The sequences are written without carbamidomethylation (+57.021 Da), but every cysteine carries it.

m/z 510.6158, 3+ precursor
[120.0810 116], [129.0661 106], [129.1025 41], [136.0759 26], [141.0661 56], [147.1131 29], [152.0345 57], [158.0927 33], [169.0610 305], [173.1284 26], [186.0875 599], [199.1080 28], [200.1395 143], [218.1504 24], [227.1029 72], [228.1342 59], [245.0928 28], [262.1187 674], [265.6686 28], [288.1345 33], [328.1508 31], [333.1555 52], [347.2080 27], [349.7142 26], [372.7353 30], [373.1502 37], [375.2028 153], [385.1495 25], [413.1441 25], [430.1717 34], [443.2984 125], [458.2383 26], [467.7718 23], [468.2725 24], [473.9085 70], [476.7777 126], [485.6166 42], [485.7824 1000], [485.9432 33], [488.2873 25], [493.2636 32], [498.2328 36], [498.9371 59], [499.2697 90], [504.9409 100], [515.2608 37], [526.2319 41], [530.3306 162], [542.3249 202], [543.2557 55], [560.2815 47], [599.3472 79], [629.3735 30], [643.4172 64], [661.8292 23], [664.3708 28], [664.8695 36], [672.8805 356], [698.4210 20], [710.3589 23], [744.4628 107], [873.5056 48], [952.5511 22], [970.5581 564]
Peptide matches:
- GQFNIPETLSPKAK (prob. 99%)
Chemical formula: C69H112N18O21; Calculated mass: 1528.8249 Da; Share of listed intensity explained: 83%; Neutral mass: 1528.826 Da
Fragment assignments:
ion	m/z
y1	147.1131
y2	218.1504
y4	443.2984
y5	530.3306
y5(2+)	265.6686
y6	643.4172
y7	744.4628
y7(2+)	372.7353
y8	873.5056
y9	970.5581
y9(2+)	485.7824
y10(2+)	542.3249
y11(2+)	599.3472
y12(2+)	672.8805
b2	186.0875
b3	333.1555
b5	560.2815
y1-18	129.1025
y2-18	200.1395
y9-18	952.5511
y9-18(2+)	476.7777
y12-17(2+)	664.3708
b2-17	169.0610
b4-17	430.1717
b5-17	543.2557
a2	158.0927
parent-17(3+)	504.9409
int. PE-28	199.1080
int. PE	227.1029
int. NI	228.1342
int. FN	262.1187
int. PET	328.1508
int. FNI	375.2028
F immonium	120.0810
y12-17(2+)+i	664.8695

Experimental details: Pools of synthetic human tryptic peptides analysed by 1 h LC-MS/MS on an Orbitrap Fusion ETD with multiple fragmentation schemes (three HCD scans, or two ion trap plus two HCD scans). Sample details: run type: standard. Peptide fragmentation: HCD. The sample consists of synthetic peptides.